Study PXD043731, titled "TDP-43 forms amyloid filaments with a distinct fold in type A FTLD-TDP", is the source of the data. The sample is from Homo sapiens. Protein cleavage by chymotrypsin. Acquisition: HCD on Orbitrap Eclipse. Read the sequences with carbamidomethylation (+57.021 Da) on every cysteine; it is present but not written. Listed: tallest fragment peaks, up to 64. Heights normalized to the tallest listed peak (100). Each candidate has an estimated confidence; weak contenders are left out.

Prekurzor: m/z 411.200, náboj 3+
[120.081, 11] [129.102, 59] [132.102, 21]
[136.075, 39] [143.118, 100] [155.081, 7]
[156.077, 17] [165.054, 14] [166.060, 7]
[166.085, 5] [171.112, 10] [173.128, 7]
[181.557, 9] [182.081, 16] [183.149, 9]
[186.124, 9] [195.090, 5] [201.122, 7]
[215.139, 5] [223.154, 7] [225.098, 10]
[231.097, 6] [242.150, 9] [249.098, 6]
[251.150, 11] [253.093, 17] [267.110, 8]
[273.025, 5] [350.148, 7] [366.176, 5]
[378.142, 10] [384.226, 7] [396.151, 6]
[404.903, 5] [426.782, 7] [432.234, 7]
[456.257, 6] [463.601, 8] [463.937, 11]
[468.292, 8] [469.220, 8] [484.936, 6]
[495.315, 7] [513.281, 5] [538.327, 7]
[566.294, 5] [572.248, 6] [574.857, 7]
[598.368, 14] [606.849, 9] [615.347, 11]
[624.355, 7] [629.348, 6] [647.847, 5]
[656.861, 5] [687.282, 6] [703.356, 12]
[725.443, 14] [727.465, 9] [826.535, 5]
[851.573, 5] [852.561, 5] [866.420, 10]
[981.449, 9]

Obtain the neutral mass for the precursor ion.
1230.578 Da, calculated as (m/z − 1.00728) × 3.

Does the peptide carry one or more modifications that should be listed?
No reportable modification.

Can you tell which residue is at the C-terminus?
Y, tyrosine.

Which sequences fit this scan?
LHDYHRDLY (confidence 99%)

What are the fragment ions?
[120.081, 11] [?] [129.102, 59] [?] [132.102, 21] [?]
[136.075, 39] [immonium Y] [143.118, 100] [?] [155.081, 7] [?]
[156.077, 17] [?] [165.054, 14] [?] [166.060, 7] [?]
[166.085, 5] [?] [171.112, 10] [?] [173.128, 7] [?]
[181.557, 9] [?] [182.081, 16] [y1+] [183.149, 9] [?]
[186.124, 9] [?] [195.090, 5] [?] [201.122, 7] [?]
[215.139, 5] [?] [223.154, 7] [a2+] [225.098, 10] [?]
[231.097, 6] [?] [242.150, 9] [?] [249.098, 6] [?]
[251.150, 11] [b2+] [253.093, 17] [?] [267.110, 8] [?]
[273.025, 5] [?] [350.148, 7] [?] [366.176, 5] [b3+]
[378.142, 10] [?] [384.226, 7] [?] [396.151, 6] [?]
[404.903, 5] [?] [426.782, 7] [?] [432.234, 7] [?]
[456.257, 6] [?] [463.601, 8] [?] [463.937, 11] [?]
[468.292, 8] [?] [469.220, 8] [b7++] [484.936, 6] [?]
[495.315, 7] [?] [513.281, 5] [?] [538.327, 7] [?]
[566.294, 5] [y4+] [572.248, 6] [?] [574.857, 7] [?]
[598.368, 14] [?] [606.849, 9] [?] [615.347, 11] [?]
[624.355, 7] [?] [629.348, 6] [?] [647.847, 5] [?]
[656.861, 5] [?] [687.282, 6] [?] [703.356, 12] [y5+]
[725.443, 14] [?] [727.465, 9] [?] [826.535, 5] [?]
[851.573, 5] [?] [852.561, 5] [?] [866.420, 10] [y6+]
[981.449, 9] [y7+]

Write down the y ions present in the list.
y1, y4, y5, y6 and y7.

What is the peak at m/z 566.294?
m/z 566.294 is due to y4+, that is, the last 4 residues (RDLY), charge 1+.